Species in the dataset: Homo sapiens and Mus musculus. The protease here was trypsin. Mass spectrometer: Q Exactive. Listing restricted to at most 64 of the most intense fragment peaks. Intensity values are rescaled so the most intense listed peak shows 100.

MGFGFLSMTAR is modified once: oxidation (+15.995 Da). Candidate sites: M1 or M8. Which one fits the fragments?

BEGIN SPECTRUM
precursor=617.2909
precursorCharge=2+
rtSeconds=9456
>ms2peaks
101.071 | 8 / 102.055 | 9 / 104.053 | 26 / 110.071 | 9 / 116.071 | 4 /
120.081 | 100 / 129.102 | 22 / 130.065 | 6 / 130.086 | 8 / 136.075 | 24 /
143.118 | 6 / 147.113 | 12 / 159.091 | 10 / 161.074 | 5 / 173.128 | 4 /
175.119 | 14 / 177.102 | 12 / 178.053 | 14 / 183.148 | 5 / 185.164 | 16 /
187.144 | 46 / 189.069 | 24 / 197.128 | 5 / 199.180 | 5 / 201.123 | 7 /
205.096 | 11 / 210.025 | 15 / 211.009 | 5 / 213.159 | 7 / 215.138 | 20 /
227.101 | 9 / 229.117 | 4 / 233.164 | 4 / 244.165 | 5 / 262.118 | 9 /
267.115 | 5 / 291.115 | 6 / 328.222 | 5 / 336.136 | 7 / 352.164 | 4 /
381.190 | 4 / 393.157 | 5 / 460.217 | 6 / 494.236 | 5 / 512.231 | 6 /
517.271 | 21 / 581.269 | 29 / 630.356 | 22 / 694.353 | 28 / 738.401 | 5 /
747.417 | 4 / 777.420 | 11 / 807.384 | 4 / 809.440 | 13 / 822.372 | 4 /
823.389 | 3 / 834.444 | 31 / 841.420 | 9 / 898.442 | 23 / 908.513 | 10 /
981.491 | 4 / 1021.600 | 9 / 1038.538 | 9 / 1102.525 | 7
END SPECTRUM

Take b2 at 189.069, y5 at 581.269 and y6 at 694.353: this evidence fits M8 and not M1. M8 is the site: MGFGFLSM[+15.9949]TAR.

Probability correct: 0.99
Peak identities:
| m/z | ion |
|---|---|
| 175.119 | y1 +R |
| 494.236 | y4 +M[+15.9949]TA |
| 581.269 | y5 +S |
| 694.353 | y6 +L |
| 841.420 | y7 +F |
| 898.442 | y8 +G |
| 1102.525 | y10 +GF |
| 189.069 | b2 +MG |
| 336.136 | b3 +F |
| 393.157 | b4 +G |
| 517.271 | y5-CH4SO |
| 630.356 | y6-CH4SO |
| 777.420 | y7-CH4SO |
| 834.444 | y8-CH4SO |
| 1038.538 | y10-CH4SO |
| 161.074 | a2 |
| 262.118 | int(GFG) |
| 352.164 | int(FGF) |
| 104.053 | Imm-M |
| 120.081 | Imm-F |